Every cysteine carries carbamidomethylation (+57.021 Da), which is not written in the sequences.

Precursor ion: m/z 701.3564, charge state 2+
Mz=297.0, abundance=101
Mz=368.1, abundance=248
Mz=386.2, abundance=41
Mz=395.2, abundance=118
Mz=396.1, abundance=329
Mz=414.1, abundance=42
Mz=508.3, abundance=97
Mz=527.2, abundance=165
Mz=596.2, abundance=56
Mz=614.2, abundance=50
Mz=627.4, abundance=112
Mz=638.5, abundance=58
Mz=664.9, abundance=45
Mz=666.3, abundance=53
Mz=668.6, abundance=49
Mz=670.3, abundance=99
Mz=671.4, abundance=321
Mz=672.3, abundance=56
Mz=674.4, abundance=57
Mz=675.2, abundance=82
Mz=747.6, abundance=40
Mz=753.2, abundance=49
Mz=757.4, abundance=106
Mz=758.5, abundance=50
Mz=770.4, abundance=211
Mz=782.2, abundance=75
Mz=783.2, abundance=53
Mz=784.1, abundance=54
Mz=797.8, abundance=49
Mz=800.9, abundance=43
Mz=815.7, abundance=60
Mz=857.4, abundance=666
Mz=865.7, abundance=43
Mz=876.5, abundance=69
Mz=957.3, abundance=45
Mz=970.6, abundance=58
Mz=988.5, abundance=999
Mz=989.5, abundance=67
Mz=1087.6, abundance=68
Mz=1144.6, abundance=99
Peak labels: 395.2 -> y3 +FTK, 508.3 -> y4 +L, 671.4 -> y5 +Y, 770.4 -> y6 +V, 857.4 -> y7 +S, 988.5 -> y8 +M, 1087.6 -> y9 +V, 1144.6 -> y10 +G, 414.1 -> b5, 970.6 -> y8-H2O, 297.0 -> b4-H2O, 396.1 -> b5-H2O, 527.2 -> b6-H2O, 614.2 -> b7-H2O, 876.5 -> b9-H2O, 386.2 -> a5, 672.3 -> y5 isotope
Peptide call: EGAGVMSVYLFTK (high, 99%)
PTMs: none
Precursor error: -2.0 ppm
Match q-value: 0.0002
Taxon: Mus musculus
Order taken from the database: E1-A3, F11-K13

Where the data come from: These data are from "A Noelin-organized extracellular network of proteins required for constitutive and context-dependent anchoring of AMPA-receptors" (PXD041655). The study's record names Mus musculus and Rattus norvegicus. Recorded for this sample: method: Orbitrap Elite, nanoLC-MS/MS, CID top-10, positive; genotype: wild type; treatment: affinity purification with anti-GluA1-4 antibody mix. The proteins underwent trypsin digestion. Tandem mass spectra were obtained by CID. Fragment tolerance: 0.5 m/z.